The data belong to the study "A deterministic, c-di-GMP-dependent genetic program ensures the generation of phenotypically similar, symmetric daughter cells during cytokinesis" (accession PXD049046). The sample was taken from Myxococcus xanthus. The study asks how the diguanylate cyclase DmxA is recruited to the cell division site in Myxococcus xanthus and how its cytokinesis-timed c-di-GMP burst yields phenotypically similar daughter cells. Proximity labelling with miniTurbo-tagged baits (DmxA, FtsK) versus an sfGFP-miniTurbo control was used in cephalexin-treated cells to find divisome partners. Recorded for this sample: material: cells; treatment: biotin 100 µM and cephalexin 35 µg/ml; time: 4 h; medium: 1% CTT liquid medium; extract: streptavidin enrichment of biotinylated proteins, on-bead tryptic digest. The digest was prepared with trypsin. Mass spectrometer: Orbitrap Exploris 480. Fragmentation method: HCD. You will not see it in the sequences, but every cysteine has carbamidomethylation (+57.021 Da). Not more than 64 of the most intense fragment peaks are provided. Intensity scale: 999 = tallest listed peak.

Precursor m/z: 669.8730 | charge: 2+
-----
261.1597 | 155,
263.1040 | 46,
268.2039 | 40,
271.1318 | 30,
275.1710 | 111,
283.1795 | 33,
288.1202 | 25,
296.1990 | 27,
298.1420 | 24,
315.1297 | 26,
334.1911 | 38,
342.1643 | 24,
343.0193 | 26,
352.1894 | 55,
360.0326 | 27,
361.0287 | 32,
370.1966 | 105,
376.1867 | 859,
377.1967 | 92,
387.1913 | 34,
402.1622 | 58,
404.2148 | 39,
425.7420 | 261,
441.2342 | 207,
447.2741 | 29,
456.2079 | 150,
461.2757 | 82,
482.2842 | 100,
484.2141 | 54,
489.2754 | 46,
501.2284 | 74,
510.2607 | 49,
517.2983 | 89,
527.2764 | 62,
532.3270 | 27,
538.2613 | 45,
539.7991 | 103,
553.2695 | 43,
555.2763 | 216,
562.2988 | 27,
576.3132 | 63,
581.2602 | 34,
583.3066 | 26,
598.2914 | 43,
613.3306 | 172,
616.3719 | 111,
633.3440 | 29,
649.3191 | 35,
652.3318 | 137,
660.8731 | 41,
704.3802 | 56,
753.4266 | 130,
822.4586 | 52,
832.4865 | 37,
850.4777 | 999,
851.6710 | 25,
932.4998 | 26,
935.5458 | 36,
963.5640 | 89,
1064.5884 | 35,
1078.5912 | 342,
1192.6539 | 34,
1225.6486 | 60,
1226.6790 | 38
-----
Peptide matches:
#1 LFDLPHVLEGAK (confidence 99%)
Mass error: -2.2 ppm; Cleavage: one end was not made by the enzyme; Stretches of unproven order: G10-A11
Annotation:
-----
261.1597 | 155 "b2",
263.1040 | 46 "internal FD",
268.2039 | 40 "unknown",
271.1318 | 30 "unknown",
275.1710 | 111 "y3",
283.1795 | 33 "unknown",
288.1202 | 25 "unknown",
296.1990 | 27 "unknown",
298.1420 | 24 "unknown",
315.1297 | 26 "unknown",
334.1911 | 38 "unknown",
342.1643 | 24 "unknown",
343.0193 | 26 "unknown",
352.1894 | 55 "unknown",
360.0326 | 27 "unknown",
361.0287 | 32 "unknown",
370.1966 | 105 "unknown",
376.1867 | 859 "b3",
377.1967 | 92 "unknown",
387.1913 | 34 "y4-NH3",
402.1622 | 58 "unknown",
404.2148 | 39 "y4",
425.7420 | 261 "y8++",
441.2342 | 207 "unknown",
447.2741 | 29 "internal LPHV",
456.2079 | 150 "unknown",
461.2757 | 82 "a4",
482.2842 | 100 "y9++",
484.2141 | 54 "unknown",
489.2754 | 46 "b4",
501.2284 | 74 "unknown",
510.2607 | 49 "unknown",
517.2983 | 89 "y5",
527.2764 | 62 "unknown",
532.3270 | 27 "unknown",
538.2613 | 45 "unknown",
539.7991 | 103 "y10++",
553.2695 | 43 "unknown",
555.2763 | 216 "unknown",
562.2988 | 27 "unknown",
576.3132 | 63 "internal PHVLE",
581.2602 | 34 "unknown",
583.3066 | 26 "unknown",
598.2914 | 43 "unknown",
613.3306 | 172 "y11++",
616.3719 | 111 "y6",
633.3440 | 29 "unknown",
649.3191 | 35 "unknown",
652.3318 | 137 "unknown",
660.8731 | 41 "parent-H2O++",
704.3802 | 56 "unknown",
753.4266 | 130 "y7",
822.4586 | 52 "b7",
832.4865 | 37 "unknown",
850.4777 | 999 "y8",
851.6710 | 25 "unknown",
932.4998 | 26 "unknown",
935.5458 | 36 "b8",
963.5640 | 89 "y9",
1064.5884 | 35 "b9",
1078.5912 | 342 "y10",
1192.6539 | 34 "b11",
1225.6486 | 60 "y11",
1226.6790 | 38 "unknown"
-----